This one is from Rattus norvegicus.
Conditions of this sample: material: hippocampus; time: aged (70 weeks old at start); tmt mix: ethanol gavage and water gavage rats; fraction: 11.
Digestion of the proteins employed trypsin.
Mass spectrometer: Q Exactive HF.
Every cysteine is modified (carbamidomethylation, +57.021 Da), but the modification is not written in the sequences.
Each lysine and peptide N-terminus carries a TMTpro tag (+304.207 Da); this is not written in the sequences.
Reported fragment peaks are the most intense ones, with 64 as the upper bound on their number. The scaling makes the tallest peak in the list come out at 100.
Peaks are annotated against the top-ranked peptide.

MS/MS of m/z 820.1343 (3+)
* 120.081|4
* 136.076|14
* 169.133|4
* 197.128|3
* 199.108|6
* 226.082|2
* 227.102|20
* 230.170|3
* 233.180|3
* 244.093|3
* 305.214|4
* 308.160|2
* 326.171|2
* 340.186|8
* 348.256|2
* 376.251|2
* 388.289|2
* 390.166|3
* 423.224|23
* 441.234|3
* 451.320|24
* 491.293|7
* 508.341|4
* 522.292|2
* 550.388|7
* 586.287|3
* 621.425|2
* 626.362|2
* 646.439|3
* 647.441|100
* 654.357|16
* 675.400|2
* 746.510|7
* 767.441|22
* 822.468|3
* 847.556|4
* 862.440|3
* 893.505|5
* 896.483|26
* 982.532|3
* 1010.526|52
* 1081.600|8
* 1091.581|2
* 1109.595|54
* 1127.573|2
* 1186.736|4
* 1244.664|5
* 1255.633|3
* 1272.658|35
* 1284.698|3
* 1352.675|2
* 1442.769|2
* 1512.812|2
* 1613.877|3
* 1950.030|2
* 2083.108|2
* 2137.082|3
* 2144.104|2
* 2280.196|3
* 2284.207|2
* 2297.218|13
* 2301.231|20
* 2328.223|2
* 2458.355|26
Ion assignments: 451.320: y1 +K | 550.388: y2 +V | 647.441: y3 +P | 746.510: y4 +V | 847.556: y5 +T | 1186.736: y8 +PEL | 675.400: y9++ +Y | 491.293: b1 +W | 654.357: b2 +Y | 767.441: b3 +L | 896.483: b4 +E | 1010.526: b5 +N | 1109.595: b6 +V | 1272.658: b7 +Y | 1091.581: b6-H2O | 1255.633: b7-NH3 | 1352.675: b8-NH3 | 626.362: a2 | 982.532: a5 | 1081.600: a6 | 1244.664: a7 | 169.133: VP-CO internal | 197.128: VP internal | 199.108: PE-CO internal | 226.082: EN-H2O internal | 227.102: PE internal | 244.093: EN internal | 340.186: PEL internal | 390.166: YPE internal | 441.234: PELT internal | 136.076: Y immonium | 305.214: tag ion
Putative peptide: WYLENVYPELTVPVK
Match confidence: 99%
Molecular formula: C106[13C]14H182N20[15N]4O30
Calculated monoisotopic mass: 2457.3805 Da
Cleavages seen: 12 of 14
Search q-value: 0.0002